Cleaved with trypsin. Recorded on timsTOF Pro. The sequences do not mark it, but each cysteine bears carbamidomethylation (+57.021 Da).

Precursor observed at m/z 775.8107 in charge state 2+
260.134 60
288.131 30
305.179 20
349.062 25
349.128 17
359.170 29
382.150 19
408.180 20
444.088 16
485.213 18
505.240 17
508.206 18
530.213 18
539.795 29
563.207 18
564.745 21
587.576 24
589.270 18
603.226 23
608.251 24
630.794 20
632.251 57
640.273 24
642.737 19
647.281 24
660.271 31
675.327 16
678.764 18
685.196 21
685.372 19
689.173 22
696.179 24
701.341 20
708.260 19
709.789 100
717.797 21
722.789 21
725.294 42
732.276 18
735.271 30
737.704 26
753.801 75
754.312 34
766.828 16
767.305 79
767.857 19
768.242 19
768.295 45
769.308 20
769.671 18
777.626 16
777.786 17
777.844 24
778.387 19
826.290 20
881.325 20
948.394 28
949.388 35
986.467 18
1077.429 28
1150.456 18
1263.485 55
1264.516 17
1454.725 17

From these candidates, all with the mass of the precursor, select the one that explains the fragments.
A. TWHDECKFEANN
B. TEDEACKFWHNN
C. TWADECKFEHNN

TWADECKFEHNN, labeled C. Totals of matched b and y ions: 5 for A, 2 for B and 9 for C.

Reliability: almost certain, 99%
Assignments: y5 (660.271) | y7 (948.394) | y8 (1077.429) | y10 (1263.485) | y10++ (632.251) | y11++ (725.294) | b2 (288.131) | b3 (359.170) | b5 (603.226) | b11++ (709.789) | y8-H2O++ (530.213) | b9-NH3 (1150.456) | a2 (260.134) | precursor-NH3++ (767.305)